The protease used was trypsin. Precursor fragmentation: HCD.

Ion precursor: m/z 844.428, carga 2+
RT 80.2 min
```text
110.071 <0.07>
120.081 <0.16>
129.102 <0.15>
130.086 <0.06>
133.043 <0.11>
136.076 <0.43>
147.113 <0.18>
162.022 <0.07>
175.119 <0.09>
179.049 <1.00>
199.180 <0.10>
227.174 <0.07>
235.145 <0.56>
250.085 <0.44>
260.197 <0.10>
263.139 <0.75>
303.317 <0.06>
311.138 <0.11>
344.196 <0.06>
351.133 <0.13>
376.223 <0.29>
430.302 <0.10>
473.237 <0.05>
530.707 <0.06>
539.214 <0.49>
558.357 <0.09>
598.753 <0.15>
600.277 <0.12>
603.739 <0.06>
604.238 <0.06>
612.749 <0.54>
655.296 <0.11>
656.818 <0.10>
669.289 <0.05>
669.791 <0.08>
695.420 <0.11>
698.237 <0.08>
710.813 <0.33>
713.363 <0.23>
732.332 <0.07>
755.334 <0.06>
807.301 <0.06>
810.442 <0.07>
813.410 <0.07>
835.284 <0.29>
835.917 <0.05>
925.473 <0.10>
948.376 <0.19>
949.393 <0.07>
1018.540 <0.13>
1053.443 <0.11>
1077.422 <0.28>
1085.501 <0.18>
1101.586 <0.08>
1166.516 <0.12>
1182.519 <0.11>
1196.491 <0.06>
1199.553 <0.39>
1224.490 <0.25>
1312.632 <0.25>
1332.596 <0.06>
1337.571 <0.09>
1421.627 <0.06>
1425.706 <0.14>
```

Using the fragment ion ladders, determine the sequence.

Precursor neutral mass is 1686.841 Da (m/z 844.428, charge state 2+).

y series, C-terminal end first, starting from the mass of water plus a proton (19.018):
y1 147.113: +128.095 = K
y2 260.197: +113.084 = L/I
y4 430.302: +170.105 = a gap consistent with A + V, or G + L/I
y5 558.357: +128.055 = Q
y6 695.420: +137.063 = H
y7 810.442: +115.022 = D
y8 925.473: +115.031 = D
y9 1085.501: +160.028 = C(+57.02)
y10 1199.553: +114.052 = N
y11 1312.632: +113.079 = L/I
y12 1425.706: +113.074 = L/I
MH+ exceeds the last y ion by 262.14, corresponding to a gap consistent with V + Y

With a proton (1.007) as the starting point, the b ladder from the N-terminus reads:
b2 263.139: +262.132 = a gap consistent with V + Y
b3 376.223: +113.084 = L/I

Reading, N- to C-terminus: <gap 262.132>LLNC[Carbamidomethyl]DDHQ<gap 170.105>LK (unresolved stretches are given as masses). L is written for L/I.

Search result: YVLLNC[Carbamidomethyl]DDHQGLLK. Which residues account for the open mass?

YV accounts for the 262.132 gap (calc. 262.132).
GL accounts for the 170.105 gap (calc. 170.106).
Whole peptide: calculated 1686.840 Da, measured 1686.841.

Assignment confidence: 99%
Interpreted peaks:
b2	263.14
a2	235.15
Imm-Y	136.08
y10	1199.55
b3	376.22
y11	1312.63
y12^2+	713.36
y1	147.11
y9	1085.50
y1-H2O	129.10
y12	1425.71
y10^2+	600.28
y10-NH3	1182.52
Imm-C(cam)	133.04
y6	695.42
int LL-CO	199.18
y11^2+	656.82
y4	430.30
y2	260.20
y8	925.47
y5	558.36
Imm-H	110.07
int LL	227.17
y7	810.44
y1-NH3	130.09
precursor-NH3^2+	835.92